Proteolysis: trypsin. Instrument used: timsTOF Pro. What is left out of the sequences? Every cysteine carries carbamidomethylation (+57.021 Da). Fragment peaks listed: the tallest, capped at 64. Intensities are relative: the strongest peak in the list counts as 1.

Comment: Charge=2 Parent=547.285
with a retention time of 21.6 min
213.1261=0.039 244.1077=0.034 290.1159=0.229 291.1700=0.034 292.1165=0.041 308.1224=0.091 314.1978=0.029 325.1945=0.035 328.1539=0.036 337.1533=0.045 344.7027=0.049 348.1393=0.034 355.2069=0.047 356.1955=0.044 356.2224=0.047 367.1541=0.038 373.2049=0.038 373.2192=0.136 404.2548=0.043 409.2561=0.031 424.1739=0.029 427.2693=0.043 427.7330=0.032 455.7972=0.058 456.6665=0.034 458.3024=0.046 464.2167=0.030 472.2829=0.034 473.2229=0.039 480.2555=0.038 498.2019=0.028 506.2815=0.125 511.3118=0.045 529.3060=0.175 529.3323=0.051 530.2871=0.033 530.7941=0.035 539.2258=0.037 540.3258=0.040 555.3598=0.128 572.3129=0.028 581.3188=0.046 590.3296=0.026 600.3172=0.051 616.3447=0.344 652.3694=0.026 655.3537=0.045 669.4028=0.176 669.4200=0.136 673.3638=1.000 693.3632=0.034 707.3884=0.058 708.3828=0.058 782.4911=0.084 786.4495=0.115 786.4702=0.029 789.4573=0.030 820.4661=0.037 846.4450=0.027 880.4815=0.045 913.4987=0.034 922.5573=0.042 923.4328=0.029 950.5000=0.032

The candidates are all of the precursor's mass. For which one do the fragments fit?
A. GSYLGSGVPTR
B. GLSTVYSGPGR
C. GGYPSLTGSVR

GSYLGSGVPTR, labeled A. For the b and y ions, the match counts are 7 for A, 0 for B and 0 for C.

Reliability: near certain, 99%
Matched peaks: 290.1159 [b3-H2O]; 308.1224 [b3]; 355.2069 [y3-H2O]; 356.1955 [y3-NH3]; 373.2192 [y3]; 472.2829 [y4]; 529.3060 [y5]; 616.3447 [y6]; 655.3537 [y7-H2O]; 673.3638 [y7]; 786.4495 [y8]